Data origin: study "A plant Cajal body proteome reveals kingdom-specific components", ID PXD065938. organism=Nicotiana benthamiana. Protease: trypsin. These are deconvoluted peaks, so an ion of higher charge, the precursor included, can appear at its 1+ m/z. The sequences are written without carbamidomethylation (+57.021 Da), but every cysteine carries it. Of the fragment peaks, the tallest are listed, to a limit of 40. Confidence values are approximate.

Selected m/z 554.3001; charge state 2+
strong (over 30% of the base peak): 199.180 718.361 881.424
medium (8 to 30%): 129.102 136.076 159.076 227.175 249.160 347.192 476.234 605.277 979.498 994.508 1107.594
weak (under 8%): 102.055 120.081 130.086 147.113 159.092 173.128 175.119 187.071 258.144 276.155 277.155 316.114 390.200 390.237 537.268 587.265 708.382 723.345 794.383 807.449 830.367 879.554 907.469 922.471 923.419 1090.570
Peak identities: 136.076 = immonium Y, 159.092 = immonium W, 175.119 = y1, 708.382 = y5, 807.449 = y6, 922.471 = y7, 979.498 = y8, 1107.594 = precursor
Peptide: KGDVWALYR - 90%
Theoretical neutral mass: 1106.5873 Da
Precursor mass error: -1.5 ppm
Matched intensity: 16%
Likely interfering peptide: LLYLEEAEK/2 at m/z 554.30, with 147.113 = y1, 227.175 = b2, 276.155 = y2, 347.192 = y3, 390.237 = b3, 476.234 = y4, 605.277 = y5, 718.361 = y6, 881.424 = y7, 994.508 = y8